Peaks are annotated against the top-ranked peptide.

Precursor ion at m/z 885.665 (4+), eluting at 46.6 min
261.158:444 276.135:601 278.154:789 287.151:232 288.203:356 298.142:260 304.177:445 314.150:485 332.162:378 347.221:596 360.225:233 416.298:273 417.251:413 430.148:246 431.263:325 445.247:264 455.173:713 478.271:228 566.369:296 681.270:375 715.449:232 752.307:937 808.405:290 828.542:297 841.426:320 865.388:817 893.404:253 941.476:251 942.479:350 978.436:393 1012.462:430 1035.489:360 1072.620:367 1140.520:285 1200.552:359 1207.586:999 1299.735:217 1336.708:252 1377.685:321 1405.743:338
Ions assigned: 278.154 y2; 478.271 y4; 941.476 y8; 1207.586 y10; 1377.685 y12; 978.436 y17²⁺; 1200.552 y21²⁺; 304.177 b2; 455.173 b3; 681.270 b5; 752.307 b6; 865.388 b7; 1012.462 b8; 1140.520 b9; 287.151 b2-NH3; 261.158 internal LF; 276.135 internal FQ; 298.142 internal PEA; 314.150 internal PSF-H2O; 332.162 internal PSF; 445.247 internal PSFL
Rank 1: FRC[Trioxidation]PEALFQPSFLGMESC[Propionamide]GIHETTFNSIMK, 40%

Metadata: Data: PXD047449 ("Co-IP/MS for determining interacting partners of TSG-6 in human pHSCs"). The sample analysed here came from Homo sapiens. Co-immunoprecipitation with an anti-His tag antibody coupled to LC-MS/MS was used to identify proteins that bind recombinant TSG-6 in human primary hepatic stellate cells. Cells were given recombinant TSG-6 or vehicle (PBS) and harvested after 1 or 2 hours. Experimental condition: material: primary hepatic stellate cells; treatment: vehicle (PBS); time: 1 h; extract: anti-His tag co-immunoprecipitation. Digestion of the proteins employed trypsin. MS/MS on Orbitrap Fusion, fragmentation by HCD.